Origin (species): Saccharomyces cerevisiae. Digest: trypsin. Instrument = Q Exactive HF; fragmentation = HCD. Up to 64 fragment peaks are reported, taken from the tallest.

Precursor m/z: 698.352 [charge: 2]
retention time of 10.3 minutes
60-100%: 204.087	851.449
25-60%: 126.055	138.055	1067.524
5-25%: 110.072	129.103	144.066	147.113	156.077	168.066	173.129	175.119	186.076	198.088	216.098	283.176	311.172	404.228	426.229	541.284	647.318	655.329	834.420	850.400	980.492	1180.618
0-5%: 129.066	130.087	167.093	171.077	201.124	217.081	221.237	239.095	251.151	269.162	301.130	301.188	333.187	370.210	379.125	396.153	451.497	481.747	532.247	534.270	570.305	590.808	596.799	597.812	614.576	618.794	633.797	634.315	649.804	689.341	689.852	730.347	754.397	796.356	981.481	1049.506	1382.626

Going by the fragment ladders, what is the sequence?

In neutral form, the 2+ precursor at m/z 698.352 has a mass of 1394.689 Da.

Stepping through the y ions from the C-terminus, beginning from water plus a proton (19.018):
y1 175.119: +156.101 = R
y3 333.187: +158.068 = a gap consistent with A + S, or G + T
y4 404.228: +71.041 = A
y5 541.284: +137.056 = H
y6 655.329: +114.045 = N
y7 754.397: +99.068 = V
y8 851.449: +97.052 = P
y9 980.492: +129.043 = E
y10 1067.524: +87.032 = S
y11 1180.618: +113.094 = L/I
From the final y ion to the whole peptide (MH+): 215.08 = a gap consistent with N + T, or Q + S

b series (read from the N-terminus; start 1.007, a proton):
b ion 129.066: +128.059 = a gap consistent with Q, or A + G
b ion 216.098: +87.032 = S

Sequence with mass gaps: [128.059 Da]SLSEPVNHA[158.068 Da]R. L = Leu or Ile.

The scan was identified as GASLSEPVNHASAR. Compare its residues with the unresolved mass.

GA accounts for the 128.059 gap (calc. 128.059).
SA accounts for the 158.068 gap (calc. 158.069).
Peptide mass: 1394.690 Da (calculated).

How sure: 99%
Explained peaks:
y_8: 851.449
y_10: 1067.524
y_9: 980.492
H immonium: 110.072
b_3: 216.098
y_8^2: 426.229
y_6: 655.329
b_4-H2O: 311.172
y_5: 541.284
b_3-H2O: 198.088
y_8-NH3: 834.420
y_1: 175.119
y_11: 1180.618
y_4: 404.228
internal-SL-CO: 173.129
y_10^2: 534.270
y_10-H2O: 1049.506
y_3: 333.187
y_7: 754.397
prec-H2O^2: 689.341
y_9-H2O^2: 481.747
b_2: 129.066
internal-SL: 201.124
y_11^2: 590.808
internal-SE: 217.081